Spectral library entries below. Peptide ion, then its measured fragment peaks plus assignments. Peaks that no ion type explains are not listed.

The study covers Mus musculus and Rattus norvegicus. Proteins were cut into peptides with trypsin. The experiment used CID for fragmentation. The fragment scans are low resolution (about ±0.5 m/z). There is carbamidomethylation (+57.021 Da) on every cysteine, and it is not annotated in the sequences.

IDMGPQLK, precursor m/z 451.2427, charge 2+
201.08	87	a(2)
229.09	243	b(2)
260.17	19	y(2)
337.19	92	y(6)(2+)
360.16	31	b(3)
371.17	24	y(3)-NH3
417.18	31	b(4)
485.33	190	y(4)
542.31	381	y(5)
642.33	24	b(6)
673.40	999	y(6)
674.39	49	y(6) 13C
755.44	26	b(7)
770.38	31	y(7)-H2O
788.39	207	y(7)
Conf.: very strong

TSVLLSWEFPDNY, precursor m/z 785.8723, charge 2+
270.03	64	b(3)-H2O
401.09	49	b(4)
486.30	69	a(5)
491.20	97	y(4)-NH3
496.29	202	b(5)-H2O
508.11	999	y(4)
509.11	65	y(4) 13C
514.27	194	b(5)
583.28	186	b(6)-H2O
601.32	190	b(6)
638.24	53	y(5)-NH3
655.26	827	y(5)
656.36	135	y(5) 13C
759.39	55	a(7)
898.41	259	b(8)-H2O
916.35	411	b(8)
953.38	55	y(7)-NH3
970.34	697	y(7)
1045.49	466	b(9)-H2O
1057.35	789	y(8)
1063.42	546	b(9)
1142.56	50	b(10)-H2O
1170.49	159	y(9)
1283.66	58	y(10)
1389.67	89	b(12)
1390.64	70	b(12) 13C
Conf.: very strong